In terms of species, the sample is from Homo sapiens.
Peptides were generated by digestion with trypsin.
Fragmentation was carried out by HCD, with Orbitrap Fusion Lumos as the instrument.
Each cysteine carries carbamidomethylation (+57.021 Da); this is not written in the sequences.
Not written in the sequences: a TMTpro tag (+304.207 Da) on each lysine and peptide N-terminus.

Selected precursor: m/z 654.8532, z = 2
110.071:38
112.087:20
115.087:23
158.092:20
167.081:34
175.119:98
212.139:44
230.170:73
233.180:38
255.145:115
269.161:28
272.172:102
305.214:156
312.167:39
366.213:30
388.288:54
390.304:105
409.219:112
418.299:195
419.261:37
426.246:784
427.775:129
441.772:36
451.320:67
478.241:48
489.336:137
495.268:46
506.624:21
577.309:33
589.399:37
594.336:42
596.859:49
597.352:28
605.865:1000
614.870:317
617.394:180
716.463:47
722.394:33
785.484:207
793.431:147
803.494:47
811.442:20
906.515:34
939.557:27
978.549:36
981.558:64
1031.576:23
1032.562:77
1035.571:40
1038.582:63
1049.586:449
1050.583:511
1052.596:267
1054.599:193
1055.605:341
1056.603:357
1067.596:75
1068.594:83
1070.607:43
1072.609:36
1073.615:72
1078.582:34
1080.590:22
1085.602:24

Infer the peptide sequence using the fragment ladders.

In neutral form, the 2+ precursor at m/z 654.8532 has a mass of 1307.692 Da.

The y-ion series, read from the C-terminus, with a start of 19.018 (water plus a proton):
y1 175.119: +156.101 = R
y2 272.172: +97.053 = P
y4 426.246: +154.074 = a mass that would fit G + P
From the final y ion to the full peptide (MH+): 882.45 = an unresolved gap

b ladder, read from the N-terminal end, beginning with a proton (1.007):
b1 418.299: +417.292 = L/I with the terminal +304.21
b2 489.336: +71.037 = A
b3 617.394: +128.058 = Q
b4 716.463: +99.069 = V

From b 716.463, y 426.246 and the neutral mass: 167.00 = S(+79.97)

Together the steps give LAQVS(ph)[gap 154.074]PR, with each open stretch written as its mass. L is written for L/I.

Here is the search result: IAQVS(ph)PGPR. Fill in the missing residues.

PG accounts for the 154.074 gap (calc. 154.074).
The peptide's calculated mass is 1307.692 Da.

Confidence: very high
Peak annotations:
112.087: immonium R-NH3
158.092: y(1)-NH3
175.119: y(1)
255.145: y(2)-NH3
272.172: y(2)
305.214: whole tag
312.167: y(3)-NH3
390.304: a(1)
409.219: y(4)-NH3
418.299: b(1)
426.246: y(4)
489.336: b(2)
495.268: y(5)-H3PO4
589.399: a(3)
594.336: y(6)-H3PO4
605.865: precursor-H3PO4 2+
617.394: b(3)
716.463: b(4)
722.394: y(7)-H3PO4
785.484: b(5)-H3PO4
793.431: y(8)-H3PO4
939.557: b(7)-H3PO4